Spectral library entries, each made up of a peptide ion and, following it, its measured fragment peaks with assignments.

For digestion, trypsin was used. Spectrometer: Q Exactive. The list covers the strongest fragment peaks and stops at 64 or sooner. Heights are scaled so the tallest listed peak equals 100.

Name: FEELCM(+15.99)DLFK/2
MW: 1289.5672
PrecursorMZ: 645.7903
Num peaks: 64
159.076 5
159.090 7
171.075 7
171.112 6
175.118 30
186.090 8
187.070 5
187.107 5
187.144 6
189.086 31
192.101 16
197.127 15
199.179 5
200.138 6
201.122 7
215.137 6
217.081 37
217.132 5
221.127 5
227.173 6
228.133 7
233.163 5
237.122 19
243.133 6
249.097 6
249.121 100 a2
258.143 12
265.117 5
277.116 54 b2
294.180 22 y2
306.142 6
343.123 6
361.195 12
366.074 12 internal CM(+15.99)D
390.208 5
406.156 12 b3
407.262 14 y3
474.279 16
479.159 7 internal LCM(+15.99)D
522.291 7 y4
532.306 7
590.185 7
650.343 6
669.323 5 y5
703.352 40
708.338 14 y6-64
766.346 6
772.335 17 y6
780.360 12
815.459 5
816.432 51
821.414 12 y7-64
879.432 7
885.414 17 y7
889.417 5
894.465 12
950.457 25 y8-64
986.542 12
987.541 13
1014.454 27 y8
1015.475 14
1061.514 5
1073.562 34
1135.528 5
Estimated confidence: confident

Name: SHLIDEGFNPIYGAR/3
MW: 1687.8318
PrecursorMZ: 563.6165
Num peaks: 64
157.132 7
158.091 5 y1-17
171.111 5
173.127 16
175.118 24 y1
177.101 6
183.112 5
183.148 29 internal PI-28
185.127 5
199.179 10 internal LI-28
200.138 6
201.122 18 internal ID-28
208.070 6
211.142 14 internal PI
214.081 13
225.096 44 b2
227.173 6 internal LI
229.114 6 internal ID
234.144 12
242.111 5
242.148 6
244.164 40
245.073 7 internal DE
249.158 10
262.117 7 internal FN
283.142 16
286.148 6 y3-17
303.175 24 y3
311.134 8
327.163 5
329.144 6
338.179 52 b3
338.690 16 y6^2+
339.187 14
349.169 8
358.159 5 internal IDE
378.685 12
448.235 8
449.209 10 y4-17
451.264 16 b4
454.299 26
466.237 98 y4
547.304 6
553.371 9
566.289 17 b5
579.320 30 y5
634.335 22
639.265 5
659.346 6 y6-17
666.448 15
667.443 7
676.372 100 y6
695.331 9 b6
734.342 8 b7-18
745.395 7
752.351 39 b7
779.535 6
781.401 28
790.414 15 y7
801.377 11
866.572 5
871.422 9 a8
899.410 15 b8
1013.464 14 b9
Estimated confidence: confident